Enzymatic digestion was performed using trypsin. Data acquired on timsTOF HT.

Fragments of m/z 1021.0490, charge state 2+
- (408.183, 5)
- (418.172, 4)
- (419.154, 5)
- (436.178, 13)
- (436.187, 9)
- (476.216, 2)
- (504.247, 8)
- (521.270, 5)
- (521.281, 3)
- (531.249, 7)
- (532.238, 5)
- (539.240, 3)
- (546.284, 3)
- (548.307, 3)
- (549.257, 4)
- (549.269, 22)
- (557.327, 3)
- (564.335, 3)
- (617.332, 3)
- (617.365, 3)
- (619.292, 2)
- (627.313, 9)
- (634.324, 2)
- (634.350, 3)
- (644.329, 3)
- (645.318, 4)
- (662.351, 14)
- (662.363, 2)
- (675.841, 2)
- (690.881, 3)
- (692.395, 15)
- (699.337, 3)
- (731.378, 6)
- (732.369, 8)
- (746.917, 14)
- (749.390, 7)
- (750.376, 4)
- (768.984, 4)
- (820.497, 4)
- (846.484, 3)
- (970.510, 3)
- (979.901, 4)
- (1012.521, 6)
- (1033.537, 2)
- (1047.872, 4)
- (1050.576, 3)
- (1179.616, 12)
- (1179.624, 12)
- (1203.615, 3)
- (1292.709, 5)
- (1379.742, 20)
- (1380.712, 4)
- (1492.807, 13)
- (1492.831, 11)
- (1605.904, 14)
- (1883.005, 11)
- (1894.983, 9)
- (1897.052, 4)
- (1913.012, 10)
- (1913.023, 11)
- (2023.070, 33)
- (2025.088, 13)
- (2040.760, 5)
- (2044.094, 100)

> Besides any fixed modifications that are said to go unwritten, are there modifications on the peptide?
No, none.

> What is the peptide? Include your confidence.
TGNYIISIETEKQTTSKK (confident)

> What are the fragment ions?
{"b4-H2O+": 418.172, "b4-NH3+": 419.154, "b4+": 436.187, "a5+": 521.270, "b5-H2O+": 531.249, "b5-NH3+": 532.238, "b5+": 549.269, "y5+": 564.335, "b6-H2O+": 644.329, "b6-NH3+": 645.318, "b6+": 662.351, "y6+": 692.395, "b7-H2O+": 731.378, "b7-NH3+": 732.369, "y13++": 746.917, "b7+": 749.390, "y7+": 820.497, "y17++": 970.510, "precursor-NH3++": 1012.521, "y9-NH3+": 1033.537, "y9+": 1050.576, "y10+": 1179.624, "y11+": 1292.709, "y12+": 1379.742, "y13+": 1492.831, "y14+": 1605.904, "y16+": 1883.005, "b17+": 1894.983}

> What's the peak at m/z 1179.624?
The m/z 1179.624 peak is y10+, meaning the last 10 residues (ETEKQTTSKK), charge 1+.

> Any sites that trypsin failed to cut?
The sequence shows 2: after K12 and K17.

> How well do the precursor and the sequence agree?
Calculation gives m/z 1021.0442, hence an error of +4.7 ppm.